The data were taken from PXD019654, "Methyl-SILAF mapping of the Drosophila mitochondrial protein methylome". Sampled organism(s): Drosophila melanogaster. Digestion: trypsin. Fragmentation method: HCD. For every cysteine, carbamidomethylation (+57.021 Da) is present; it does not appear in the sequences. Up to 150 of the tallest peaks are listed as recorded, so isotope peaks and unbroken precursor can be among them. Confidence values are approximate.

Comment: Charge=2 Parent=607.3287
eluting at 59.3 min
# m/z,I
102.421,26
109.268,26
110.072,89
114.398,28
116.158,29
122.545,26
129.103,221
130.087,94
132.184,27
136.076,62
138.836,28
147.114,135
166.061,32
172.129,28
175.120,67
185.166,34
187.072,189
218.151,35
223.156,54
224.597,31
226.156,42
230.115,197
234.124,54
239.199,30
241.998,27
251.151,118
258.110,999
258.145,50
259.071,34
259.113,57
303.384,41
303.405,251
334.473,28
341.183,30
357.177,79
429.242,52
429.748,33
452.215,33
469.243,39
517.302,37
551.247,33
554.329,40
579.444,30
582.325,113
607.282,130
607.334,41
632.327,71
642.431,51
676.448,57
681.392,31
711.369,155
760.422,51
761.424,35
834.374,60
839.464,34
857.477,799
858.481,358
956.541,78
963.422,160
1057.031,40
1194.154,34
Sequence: [+27.9949]-SAAVPKDQIEK (0.85); else S[+27.9949]AAVPKDQIEK (0.05)
These differ only in where the modification sits.
Molecular formula: C52H88N14O19
Error: +6.4 ppm
Share of listed intensity explained: 67%
Cleavages seen: 7 of 10
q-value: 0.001
Fragment ions under the best match:
b3: 258.110
y7: 857.477
y7 13C: 858.481
y1-H2O: 129.103
a3: 230.115
b2: 187.072
int. PKDQIE: 711.369
y1: 147.114
b6: 582.325
y1-NH3: 130.087
b4: 357.177
y8: 956.541
y5: 632.327
b3 13C: 259.113
y7^2: 429.242
y6: 760.422
y2-H2O: 258.145
int. PK: 226.156
a6: 554.329
int. PKDQ: 469.243
y4: 517.302
y6 13C: 761.424
y7-H2O: 839.464
int. PKD: 341.183